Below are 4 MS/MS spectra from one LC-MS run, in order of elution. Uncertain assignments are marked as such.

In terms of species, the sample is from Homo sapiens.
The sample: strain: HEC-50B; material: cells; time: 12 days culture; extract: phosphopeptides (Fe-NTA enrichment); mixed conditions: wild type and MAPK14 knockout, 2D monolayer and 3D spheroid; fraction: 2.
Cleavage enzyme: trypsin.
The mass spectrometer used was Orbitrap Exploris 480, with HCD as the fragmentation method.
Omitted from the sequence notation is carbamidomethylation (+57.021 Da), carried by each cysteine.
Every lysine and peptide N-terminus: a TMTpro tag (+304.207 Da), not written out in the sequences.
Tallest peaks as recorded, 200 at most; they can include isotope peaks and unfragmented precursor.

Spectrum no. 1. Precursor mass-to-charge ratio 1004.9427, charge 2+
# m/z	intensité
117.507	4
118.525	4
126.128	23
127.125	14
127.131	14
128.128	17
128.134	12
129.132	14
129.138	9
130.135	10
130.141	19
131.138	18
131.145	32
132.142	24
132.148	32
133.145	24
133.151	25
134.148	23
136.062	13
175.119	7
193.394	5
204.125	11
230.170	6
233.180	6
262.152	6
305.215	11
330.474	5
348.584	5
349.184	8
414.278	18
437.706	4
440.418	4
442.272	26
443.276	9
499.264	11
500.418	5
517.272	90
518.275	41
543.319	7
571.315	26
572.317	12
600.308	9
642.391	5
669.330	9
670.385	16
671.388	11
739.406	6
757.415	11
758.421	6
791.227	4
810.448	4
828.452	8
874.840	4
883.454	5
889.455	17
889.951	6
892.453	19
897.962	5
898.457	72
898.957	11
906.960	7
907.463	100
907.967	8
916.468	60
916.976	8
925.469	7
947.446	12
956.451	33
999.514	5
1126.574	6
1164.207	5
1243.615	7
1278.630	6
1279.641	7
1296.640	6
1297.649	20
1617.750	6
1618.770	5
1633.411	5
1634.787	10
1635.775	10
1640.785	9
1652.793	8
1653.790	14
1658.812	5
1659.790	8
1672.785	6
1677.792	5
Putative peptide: HEVSAS[+79.9663]TQST[+79.9663]PASSR, very weak, 35%; or HEVSASTQS[+79.9663]T[+79.9663]PASSR, very weak, 35%; or HEVSAST[+79.9663]QST[+79.9663]PASSR, very weak, 25%
Identified fragments (first sequence): 175.119 (y1), 262.152 (y2), 349.184 (y3), 517.272 (y5), 442.272 (b1), 571.315 (b2), 670.385 (b3), 757.415 (b4), 828.452 (b5), 499.264 (y5-H2O), 600.308 (y6-H3PO4), 739.406 (b4-H2O), 810.448 (b5-H2O), 1126.574 (b8-H3PO4), 414.278 (a1), 543.319 (a2), 642.391 (a3), 305.215 (intact tag), 126.128 (reporter ion), 127.125 (reporter ion), 127.131 (reporter ion), 128.128 (reporter ion), 128.134 (reporter ion), 129.132 (reporter ion), 129.138 (reporter ion), 130.135 (reporter ion), 130.141 (reporter ion), 131.138 (reporter ion), 131.145 (reporter ion), 132.142 (reporter ion), 132.148 (reporter ion), 133.145 (reporter ion), 133.151 (reporter ion), 134.148 (reporter ion), 443.276 (b1 iso1), 518.275 (y5 iso1), 572.317 (b2 iso1), 671.388 (b3 iso1), 758.421 (b4 iso1)

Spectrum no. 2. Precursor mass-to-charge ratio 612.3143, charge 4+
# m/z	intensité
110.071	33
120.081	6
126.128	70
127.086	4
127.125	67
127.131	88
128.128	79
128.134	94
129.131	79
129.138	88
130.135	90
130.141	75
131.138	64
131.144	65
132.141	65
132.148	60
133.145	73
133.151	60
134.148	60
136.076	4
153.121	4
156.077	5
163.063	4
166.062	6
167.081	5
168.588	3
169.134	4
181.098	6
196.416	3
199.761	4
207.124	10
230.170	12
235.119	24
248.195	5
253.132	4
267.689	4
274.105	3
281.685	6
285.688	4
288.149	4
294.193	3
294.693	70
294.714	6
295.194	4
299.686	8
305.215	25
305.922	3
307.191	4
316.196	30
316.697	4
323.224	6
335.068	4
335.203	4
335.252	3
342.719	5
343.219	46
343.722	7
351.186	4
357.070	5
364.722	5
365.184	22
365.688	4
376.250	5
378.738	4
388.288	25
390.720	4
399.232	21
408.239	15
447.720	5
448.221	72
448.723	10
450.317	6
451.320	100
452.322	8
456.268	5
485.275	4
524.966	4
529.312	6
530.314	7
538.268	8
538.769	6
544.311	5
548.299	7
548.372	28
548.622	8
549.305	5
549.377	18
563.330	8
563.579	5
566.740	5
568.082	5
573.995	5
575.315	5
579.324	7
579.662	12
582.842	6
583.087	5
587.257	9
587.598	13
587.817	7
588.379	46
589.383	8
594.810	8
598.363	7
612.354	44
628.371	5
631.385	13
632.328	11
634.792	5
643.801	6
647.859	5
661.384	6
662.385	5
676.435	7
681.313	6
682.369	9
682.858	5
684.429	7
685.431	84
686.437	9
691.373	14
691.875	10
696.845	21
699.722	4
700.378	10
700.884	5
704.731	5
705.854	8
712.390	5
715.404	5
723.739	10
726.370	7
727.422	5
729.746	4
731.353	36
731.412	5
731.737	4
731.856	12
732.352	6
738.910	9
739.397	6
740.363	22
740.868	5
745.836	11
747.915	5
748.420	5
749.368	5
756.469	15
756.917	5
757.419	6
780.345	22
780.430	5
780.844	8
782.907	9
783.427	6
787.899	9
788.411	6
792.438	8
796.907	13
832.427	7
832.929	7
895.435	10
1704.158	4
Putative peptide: TRS[+79.9663]PS[+79.9663]PTLGESLAPHK, strong, 95%
Residues the ladder does not order: T1-R2, P4-S5, P6-T7, L8-G9, S11-L12
Identified fragments: 451.320 (y1), 588.379 (y2), 294.693 (y2^2), 685.431 (y3), 343.219 (y3^2), 756.469 (y4), 378.738 (y4^2), 628.371 (y9^2), 727.422 (y11^2), 281.685 (b2^2), 365.184 (b3^2), 681.313 (b9^2), 745.836 (b10^2), 631.385 (b3-H3PO4), 316.196 (b3-H3PO4^2), 364.722 (b4-H3PO4^2), 895.435 (b5-H3PO4), 448.221 (b5-H3PO4^2), 587.257 (b7-H2O^2), 643.801 (b8-H2O^2), 632.328 (b9-H3PO4^2), 696.845 (b10-H3PO4^2), 740.363 (b11-H3PO4^2), 780.345 (b11-H2O^2), 796.907 (b12-H3PO4^2), 832.427 (b13-H3PO4^2), 587.817 (precursor-H3PO4^4), 207.124 (internal PH-CO), 235.119 (internal PH), 274.105 (internal GES), 110.071 (Imm-H), 305.215 (intact tag), 126.128 (reporter ion), 127.125 (reporter ion), 127.131 (reporter ion), 128.128 (reporter ion), 128.134 (reporter ion), 129.131 (reporter ion), 129.138 (reporter ion), 130.135 (reporter ion), 130.141 (reporter ion), 131.138 (reporter ion), 131.144 (reporter ion), 132.141 (reporter ion), 132.148 (reporter ion), 133.145 (reporter ion), 133.151 (reporter ion), 134.148 (reporter ion), 295.194 (y2^2 iso1), 316.697 (b3-H3PO4^2 iso1), 343.722 (y3^2 iso1), 365.688 (b3^2 iso1), 448.723 (b5-H3PO4^2 iso1), 452.322 (y1 iso1), 589.383 (y2 iso1), 686.437 (y3 iso1), 740.868 (b11-H3PO4^2 iso1), 780.844 (b11-H2O^2 iso1), 832.929 (b13-H3PO4^2 iso1)

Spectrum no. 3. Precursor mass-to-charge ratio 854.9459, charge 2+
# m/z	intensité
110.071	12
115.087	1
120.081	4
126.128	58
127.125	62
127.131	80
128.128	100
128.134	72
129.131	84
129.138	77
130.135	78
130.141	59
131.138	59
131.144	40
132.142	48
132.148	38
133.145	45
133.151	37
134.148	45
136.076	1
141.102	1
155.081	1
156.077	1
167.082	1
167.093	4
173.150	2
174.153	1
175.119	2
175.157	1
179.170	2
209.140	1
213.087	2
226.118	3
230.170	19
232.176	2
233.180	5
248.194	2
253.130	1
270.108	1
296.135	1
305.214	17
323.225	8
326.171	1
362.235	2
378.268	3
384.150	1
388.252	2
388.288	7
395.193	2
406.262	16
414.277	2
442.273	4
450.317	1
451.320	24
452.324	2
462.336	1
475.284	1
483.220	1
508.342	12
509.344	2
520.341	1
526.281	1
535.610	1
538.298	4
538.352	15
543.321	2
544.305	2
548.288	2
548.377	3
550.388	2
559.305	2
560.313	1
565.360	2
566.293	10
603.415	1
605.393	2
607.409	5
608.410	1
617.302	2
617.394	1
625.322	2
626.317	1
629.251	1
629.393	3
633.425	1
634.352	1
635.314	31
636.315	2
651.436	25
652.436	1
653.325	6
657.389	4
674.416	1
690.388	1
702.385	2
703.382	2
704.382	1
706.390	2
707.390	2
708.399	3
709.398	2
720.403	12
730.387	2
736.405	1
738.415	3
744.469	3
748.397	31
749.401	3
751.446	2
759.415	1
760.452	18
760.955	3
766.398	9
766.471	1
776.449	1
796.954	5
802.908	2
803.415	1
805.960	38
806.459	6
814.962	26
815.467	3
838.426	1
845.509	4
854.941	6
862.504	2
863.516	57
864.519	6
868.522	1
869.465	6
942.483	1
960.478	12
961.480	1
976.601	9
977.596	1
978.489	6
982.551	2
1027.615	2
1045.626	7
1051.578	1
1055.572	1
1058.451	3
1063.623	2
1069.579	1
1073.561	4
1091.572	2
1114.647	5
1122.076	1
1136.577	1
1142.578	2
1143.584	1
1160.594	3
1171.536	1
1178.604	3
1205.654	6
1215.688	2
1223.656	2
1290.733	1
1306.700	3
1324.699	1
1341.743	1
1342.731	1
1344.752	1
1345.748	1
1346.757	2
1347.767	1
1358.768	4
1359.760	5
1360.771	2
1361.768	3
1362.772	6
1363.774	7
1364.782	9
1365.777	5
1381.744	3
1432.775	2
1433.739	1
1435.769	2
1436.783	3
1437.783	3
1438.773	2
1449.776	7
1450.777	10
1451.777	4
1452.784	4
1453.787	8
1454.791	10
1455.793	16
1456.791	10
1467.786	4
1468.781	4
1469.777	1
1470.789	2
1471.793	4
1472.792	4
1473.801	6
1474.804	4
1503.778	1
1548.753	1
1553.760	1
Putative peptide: TCS[+79.9663]LPDLSK, very strong, 99%
Residues the ladder does not order: P5-D6
Identified fragments: 451.320 (y1), 538.352 (y2), 651.436 (y3), 863.516 (y5), 976.601 (y6), 406.262 (b1), 566.293 (b2), 1058.451 (b6), 1171.536 (b7), 520.341 (y2-H2O), 633.425 (y3-H2O), 845.509 (y5-H2O), 1045.626 (y7-H3PO4), 1205.654 (y8-H3PO4), 635.314 (b3-H3PO4), 748.397 (b4-H3PO4), 960.478 (b6-H3PO4), 1073.561 (b7-H3PO4), 1160.594 (b8-H3PO4), 378.268 (a1), 538.298 (a2), 805.960 (precursor-H3PO4^2), 854.941 (precursor^2), 213.087 (internal PD), 326.171 (internal LPD), 305.214 (intact tag), 126.128 (reporter ion), 127.125 (reporter ion), 127.131 (reporter ion), 128.128 (reporter ion), 128.134 (reporter ion), 129.131 (reporter ion), 129.138 (reporter ion), 130.135 (reporter ion), 130.141 (reporter ion), 131.138 (reporter ion), 131.144 (reporter ion), 132.142 (reporter ion), 132.148 (reporter ion), 133.145 (reporter ion), 133.151 (reporter ion), 134.148 (reporter ion), 452.324 (y1 iso1), 636.315 (b3-H3PO4 iso1), 652.436 (y3 iso1), 749.401 (b4-H3PO4 iso1), 806.459 (precursor-H3PO4^2 iso1), 864.519 (y5 iso1), 961.480 (b6-H3PO4 iso1), 977.596 (y6 iso1)

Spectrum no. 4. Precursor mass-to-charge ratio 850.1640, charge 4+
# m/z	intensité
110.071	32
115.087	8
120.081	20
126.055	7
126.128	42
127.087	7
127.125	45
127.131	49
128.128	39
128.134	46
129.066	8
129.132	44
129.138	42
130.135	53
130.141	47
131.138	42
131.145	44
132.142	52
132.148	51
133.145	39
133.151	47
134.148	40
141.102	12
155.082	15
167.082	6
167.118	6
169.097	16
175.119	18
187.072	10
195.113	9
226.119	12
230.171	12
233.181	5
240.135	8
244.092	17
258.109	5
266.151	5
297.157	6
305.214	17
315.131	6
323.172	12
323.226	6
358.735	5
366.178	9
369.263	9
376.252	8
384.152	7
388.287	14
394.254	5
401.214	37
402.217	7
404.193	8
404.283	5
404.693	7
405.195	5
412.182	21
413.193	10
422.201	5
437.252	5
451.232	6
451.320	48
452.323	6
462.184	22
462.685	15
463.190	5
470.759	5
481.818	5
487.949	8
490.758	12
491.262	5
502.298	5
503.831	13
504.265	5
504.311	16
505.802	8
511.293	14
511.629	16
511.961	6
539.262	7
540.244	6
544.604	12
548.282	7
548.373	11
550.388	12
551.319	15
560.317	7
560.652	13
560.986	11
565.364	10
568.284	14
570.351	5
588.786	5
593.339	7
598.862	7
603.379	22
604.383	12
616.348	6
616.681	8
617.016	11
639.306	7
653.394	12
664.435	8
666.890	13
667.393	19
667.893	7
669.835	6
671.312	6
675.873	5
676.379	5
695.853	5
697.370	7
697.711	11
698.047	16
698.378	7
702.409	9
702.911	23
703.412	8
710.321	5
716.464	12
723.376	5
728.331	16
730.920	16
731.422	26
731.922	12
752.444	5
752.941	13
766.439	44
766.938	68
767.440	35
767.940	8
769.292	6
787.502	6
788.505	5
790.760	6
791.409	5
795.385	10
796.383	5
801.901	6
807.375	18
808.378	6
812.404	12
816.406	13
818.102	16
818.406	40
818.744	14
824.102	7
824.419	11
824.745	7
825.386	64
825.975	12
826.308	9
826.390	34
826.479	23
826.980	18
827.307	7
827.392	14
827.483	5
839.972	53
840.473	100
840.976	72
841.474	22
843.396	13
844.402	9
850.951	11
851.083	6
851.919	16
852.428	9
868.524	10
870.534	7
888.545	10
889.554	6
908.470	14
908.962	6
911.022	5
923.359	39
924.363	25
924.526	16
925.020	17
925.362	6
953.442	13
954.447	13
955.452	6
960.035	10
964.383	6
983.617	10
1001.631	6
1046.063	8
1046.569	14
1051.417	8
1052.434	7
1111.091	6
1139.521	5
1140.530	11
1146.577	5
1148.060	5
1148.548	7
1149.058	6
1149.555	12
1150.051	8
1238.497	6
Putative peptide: AQVLATIHGHAGAFPAAGDAGEGAPGGGSS[+79.9663]PER, strong, 85%; or AQVLATIHGHAGAFPAAGDAGEGAPGGGS[+79.9663]SPER, very weak, 15%
Residues the ladder does not order: H8-H10, P15-A16, A17-D19, A20-E22, G23-A24, P25-G26, G27-S30, P31-E32
Identified fragments (first sequence): 175.119 (y1), 401.214 (y3), 769.292 (y7), 923.359 (y9), 462.184 (y9^2), 1051.417 (y11), 376.252 (b1), 504.311 (b2), 603.379 (b3), 716.464 (b4), 787.502 (b5), 888.545 (b6), 1001.631 (b7), 666.890 (b10^2), 702.409 (b11^2), 730.920 (b12^2), 766.439 (b13^2), 511.293 (b13^3), 839.972 (b14^2), 560.317 (b14^3), 616.348 (b16^3), 697.370 (b19^3), 671.312 (y7-H3PO4), 728.331 (y8-H3PO4), 825.386 (y9-H3PO4), 413.193 (y9-H3PO4^2), 953.442 (y11-H3PO4), 870.534 (b6-H2O), 983.617 (b7-H2O), 226.119 (internal GAP), 240.135 (internal PAA), 244.092 (internal AGD), 258.109 (internal AGE), 297.157 (internal PAAG), 315.131 (internal AAGD), 412.182 (internal PAAGD), 110.071 (Imm-H), 120.081 (Imm-F), 305.214 (intact tag), 126.128 (reporter ion), 127.125 (reporter ion), 127.131 (reporter ion), 128.128 (reporter ion), 128.134 (reporter ion), 129.132 (reporter ion), 129.138 (reporter ion), 130.135 (reporter ion), 130.141 (reporter ion), 131.138 (reporter ion), 131.145 (reporter ion), 132.142 (reporter ion), 132.148 (reporter ion), 133.145 (reporter ion), 133.151 (reporter ion), 134.148 (reporter ion), 402.217 (y3 iso1), 462.685 (y9^2 iso1), 463.190 (y9^2 iso2), 511.629 (b13^3 iso1), 511.961 (b13^3 iso2), 560.652 (b14^3 iso1), 560.986 (b14^3 iso2), 604.383 (b3 iso1), 616.681 (b16^3 iso1), 617.016 (b16^3 iso2), 667.393 (b10^2 iso1), 667.893 (b10^2 iso2), 697.711 (b19^3 iso1), 698.047 (b19^3 iso2), 698.378 (b19^3 iso3), 731.422 (b12^2 iso1), 731.922 (b12^2 iso2), 766.938 (b13^2 iso1), 767.440 (b13^2 iso2), 767.940 (b13^2 iso3), 788.505 (b5 iso1), 826.390 (y9-H3PO4 iso1), 840.473 (b14^2 iso1), 840.976 (b14^2 iso2), 841.474 (b14^2 iso3), 889.554 (b6 iso1), 924.363 (y9 iso1), 925.362 (y9 iso2), 954.447 (y11-H3PO4 iso1), 955.452 (y11-H3PO4 iso2)